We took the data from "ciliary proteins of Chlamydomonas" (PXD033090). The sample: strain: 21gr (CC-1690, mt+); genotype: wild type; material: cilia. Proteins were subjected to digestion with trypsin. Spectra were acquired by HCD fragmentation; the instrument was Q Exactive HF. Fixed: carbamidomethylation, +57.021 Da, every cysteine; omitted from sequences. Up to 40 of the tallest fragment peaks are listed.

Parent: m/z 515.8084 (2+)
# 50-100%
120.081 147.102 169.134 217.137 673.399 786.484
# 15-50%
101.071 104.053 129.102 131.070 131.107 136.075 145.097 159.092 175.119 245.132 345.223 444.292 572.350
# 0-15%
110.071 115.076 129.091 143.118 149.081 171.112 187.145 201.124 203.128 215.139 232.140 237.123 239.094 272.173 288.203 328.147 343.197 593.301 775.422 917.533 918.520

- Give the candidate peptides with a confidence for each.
  LMLTQVIGR (firm)

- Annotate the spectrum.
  {"y1 +R": 175.119, "y2 +G": 232.140, "y3 +I": 345.223, "y4 +V": 444.292, "y5 +Q": 572.350, "y6 +T": 673.399, "y7 +L": 786.484, "b2 +LM": 245.132, "a2": 217.137, "internal LTQ": 343.197, "imm Q": 101.071, "imm M": 104.053}

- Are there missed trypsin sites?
  No missed cleavages.